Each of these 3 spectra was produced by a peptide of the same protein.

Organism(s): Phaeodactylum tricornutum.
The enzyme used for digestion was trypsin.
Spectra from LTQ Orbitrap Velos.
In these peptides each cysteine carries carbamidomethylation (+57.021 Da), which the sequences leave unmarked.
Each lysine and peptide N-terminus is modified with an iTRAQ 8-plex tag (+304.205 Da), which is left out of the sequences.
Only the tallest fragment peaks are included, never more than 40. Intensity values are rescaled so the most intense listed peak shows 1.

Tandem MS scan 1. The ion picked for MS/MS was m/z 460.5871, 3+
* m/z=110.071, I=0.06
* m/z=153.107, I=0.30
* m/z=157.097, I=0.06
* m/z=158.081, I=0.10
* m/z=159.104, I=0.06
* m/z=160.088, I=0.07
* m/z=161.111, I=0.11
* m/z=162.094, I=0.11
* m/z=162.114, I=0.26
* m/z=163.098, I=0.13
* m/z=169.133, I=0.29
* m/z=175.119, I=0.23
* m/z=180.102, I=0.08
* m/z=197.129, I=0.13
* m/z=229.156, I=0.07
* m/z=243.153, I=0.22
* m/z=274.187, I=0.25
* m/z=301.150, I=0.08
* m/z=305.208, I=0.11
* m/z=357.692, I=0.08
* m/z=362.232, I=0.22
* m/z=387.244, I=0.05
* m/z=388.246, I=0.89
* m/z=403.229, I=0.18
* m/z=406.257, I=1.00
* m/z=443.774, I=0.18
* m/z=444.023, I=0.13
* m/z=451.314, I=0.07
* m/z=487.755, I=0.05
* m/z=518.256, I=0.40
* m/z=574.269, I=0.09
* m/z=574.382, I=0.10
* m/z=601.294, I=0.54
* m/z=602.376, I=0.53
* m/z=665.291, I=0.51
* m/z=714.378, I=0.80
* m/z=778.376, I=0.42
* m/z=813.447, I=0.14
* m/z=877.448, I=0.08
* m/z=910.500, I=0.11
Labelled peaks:
175.119 y1
274.187 y2
403.229 y3
518.256 y4
665.291 y5
778.376 y6
877.448 y7
487.755 y8^2+
406.257 b1
602.376 b3
601.294 y5-CH4SO
714.378 y6-CH4SO
813.447 y7-CH4SO
910.500 y8-CH4SO
574.382 a3
169.133 internal PV-CO
197.129 internal PV
Best hit: TPVIM[Oxidation]DEVR (99%)

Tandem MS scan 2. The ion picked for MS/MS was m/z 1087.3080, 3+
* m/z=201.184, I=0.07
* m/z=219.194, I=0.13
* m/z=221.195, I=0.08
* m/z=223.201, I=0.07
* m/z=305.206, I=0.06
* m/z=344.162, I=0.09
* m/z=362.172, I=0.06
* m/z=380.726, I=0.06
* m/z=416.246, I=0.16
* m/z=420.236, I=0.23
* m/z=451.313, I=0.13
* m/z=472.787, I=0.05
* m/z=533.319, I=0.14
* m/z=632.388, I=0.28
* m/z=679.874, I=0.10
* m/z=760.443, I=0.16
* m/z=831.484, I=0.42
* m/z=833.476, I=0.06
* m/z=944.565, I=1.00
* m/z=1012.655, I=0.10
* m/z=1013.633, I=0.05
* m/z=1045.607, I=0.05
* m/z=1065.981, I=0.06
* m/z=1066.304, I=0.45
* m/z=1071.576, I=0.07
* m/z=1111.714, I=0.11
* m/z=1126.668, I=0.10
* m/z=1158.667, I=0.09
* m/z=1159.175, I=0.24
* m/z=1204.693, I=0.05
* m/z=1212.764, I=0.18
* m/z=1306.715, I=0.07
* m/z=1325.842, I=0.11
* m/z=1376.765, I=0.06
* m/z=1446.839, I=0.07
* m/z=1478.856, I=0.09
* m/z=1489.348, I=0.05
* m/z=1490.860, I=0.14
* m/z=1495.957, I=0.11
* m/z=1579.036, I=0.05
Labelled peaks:
451.313 y1
1012.655 y3
1111.714 y4
1212.764 y5
1325.842 y6
1495.957 y8
1158.667 y15^2+
420.236 b1
533.319 b2
632.388 b3
760.443 b4
831.484 b5
944.565 b6
1204.693 b8
1376.765 b10
1126.668 y15-CH4SO^2+
Best hit: DLVQAIPYTAIQM[Oxidation]GLLTVEKK (99%)

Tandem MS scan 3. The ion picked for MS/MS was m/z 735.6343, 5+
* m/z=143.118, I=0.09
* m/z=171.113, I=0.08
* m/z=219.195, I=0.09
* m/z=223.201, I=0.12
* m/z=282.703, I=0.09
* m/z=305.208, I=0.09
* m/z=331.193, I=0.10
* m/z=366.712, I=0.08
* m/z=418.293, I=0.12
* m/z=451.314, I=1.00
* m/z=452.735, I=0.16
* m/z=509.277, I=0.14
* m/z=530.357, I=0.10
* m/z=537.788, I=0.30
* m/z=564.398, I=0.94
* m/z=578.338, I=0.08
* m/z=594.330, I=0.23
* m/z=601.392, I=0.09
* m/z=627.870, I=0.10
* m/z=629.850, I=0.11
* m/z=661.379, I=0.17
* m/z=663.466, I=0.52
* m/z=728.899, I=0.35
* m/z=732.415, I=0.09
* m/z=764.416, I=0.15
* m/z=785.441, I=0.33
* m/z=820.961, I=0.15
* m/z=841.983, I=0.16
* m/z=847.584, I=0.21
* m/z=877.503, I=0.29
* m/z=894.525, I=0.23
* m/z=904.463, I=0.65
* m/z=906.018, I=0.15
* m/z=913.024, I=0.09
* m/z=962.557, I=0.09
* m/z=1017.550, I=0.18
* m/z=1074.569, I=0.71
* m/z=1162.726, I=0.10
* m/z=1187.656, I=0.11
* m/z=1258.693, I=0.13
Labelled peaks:
451.314 y1
564.398 y2
282.703 y2^2+
663.466 y3
847.584 y5
1162.726 y8
418.293 b1
661.379 b3
732.415 b4
904.463 b6
1017.550 b7
1074.569 b8
1187.656 b9
1258.693 b10
894.525 b12^2+
143.118 internal GL-CO
171.113 internal GL
530.357 internal PK
601.392 internal APK
305.208 tag ion
Best hit: LNEADGLGIAPKPLSAEQVSDLIAVLK (99%)

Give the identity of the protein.
Aconitate hydratase B (PHATRDRAFT_26290, B7FUR4).

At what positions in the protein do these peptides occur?
LNEADGLGIAPKPLSAEQVSDLIAVLK (114-140), TPVIMDEVR (438-446), DLVQAIPYTAIQMGLLTVEKK (661-681).

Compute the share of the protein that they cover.
Together they cover 57 out of 989 residues (6%).